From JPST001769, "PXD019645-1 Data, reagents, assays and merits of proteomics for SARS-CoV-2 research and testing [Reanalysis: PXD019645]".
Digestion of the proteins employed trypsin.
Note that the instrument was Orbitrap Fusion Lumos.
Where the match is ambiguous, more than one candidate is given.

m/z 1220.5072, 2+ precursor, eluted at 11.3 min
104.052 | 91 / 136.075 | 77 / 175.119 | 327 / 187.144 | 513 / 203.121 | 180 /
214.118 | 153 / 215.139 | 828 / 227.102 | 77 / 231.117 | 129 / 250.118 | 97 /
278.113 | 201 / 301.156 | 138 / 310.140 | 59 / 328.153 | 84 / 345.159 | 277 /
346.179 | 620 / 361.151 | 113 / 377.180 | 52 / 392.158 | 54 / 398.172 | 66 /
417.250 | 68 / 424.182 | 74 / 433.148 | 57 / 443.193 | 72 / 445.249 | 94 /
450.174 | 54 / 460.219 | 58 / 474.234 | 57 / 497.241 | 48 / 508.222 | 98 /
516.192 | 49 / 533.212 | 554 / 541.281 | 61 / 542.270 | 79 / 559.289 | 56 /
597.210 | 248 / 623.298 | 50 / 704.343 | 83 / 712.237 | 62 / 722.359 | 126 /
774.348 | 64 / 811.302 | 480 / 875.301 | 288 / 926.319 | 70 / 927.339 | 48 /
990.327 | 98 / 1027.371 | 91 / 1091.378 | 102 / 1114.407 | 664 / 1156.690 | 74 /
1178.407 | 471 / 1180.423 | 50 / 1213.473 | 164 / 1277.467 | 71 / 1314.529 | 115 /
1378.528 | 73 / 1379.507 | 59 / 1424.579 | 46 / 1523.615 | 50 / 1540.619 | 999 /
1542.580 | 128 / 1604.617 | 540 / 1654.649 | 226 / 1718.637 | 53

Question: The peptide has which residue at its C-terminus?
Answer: Arginine, symbol R.

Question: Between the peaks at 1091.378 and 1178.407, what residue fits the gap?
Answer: The difference is 87.029, which corresponds to serine (S), residue mass 87.032.

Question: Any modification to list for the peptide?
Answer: Yes, the following: oxidation on M17 and carbamidomethylation on C18.

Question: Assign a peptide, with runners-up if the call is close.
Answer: {"TIMVNYNPETVSTDYDM[+15.9949]C[+57.0215]DR": "very high, 99%"}

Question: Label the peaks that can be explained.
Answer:
- y(1) +R, 175.119
- y(3) +C[+57.0215]D, 450.174
- y(4) +M[+15.9949], 597.210
- y(5) +D, 712.237
- y(6) +Y, 875.301
- y(7) +D, 990.327
- y(8) +T, 1091.378
- y(9) +S, 1178.407
- y(10) +V, 1277.467
- y(11) +T, 1378.528
- y(13) +PE, 1604.617
- b(2) +TI, 215.139
- b(3) +M, 346.179
- b(4) +V, 445.249
- b(5) +N, 559.289
- b(6) +Y, 722.359
- y(3)-NH3, 433.148
- y(4)-CH4SO, 533.212
- y(6)-CH4SO, 811.302
- y(8)-CH4SO, 1027.371
- y(9)-CH4SO, 1114.407
- y(10)-CH4SO, 1213.473
- y(11)-CH4SO, 1314.529
- y(13)-CH4SO, 1540.619
- b(5)-H2O, 541.281
- b(5)-NH3, 542.270
- b(6)-H2O, 704.343
- a(2), 187.144
- a(4), 417.250
- internal MV-CO, 203.121
- internal VN, 214.118
- internal PE, 227.102
- internal MV, 231.117
- internal NY-CO, 250.118
- internal NY, 278.113
- internal MVN, 345.159
- internal VNY, 377.180
- internal NYN, 392.158
- internal MVNY, 508.222
- imm. M, 104.052
- imm. Y, 136.075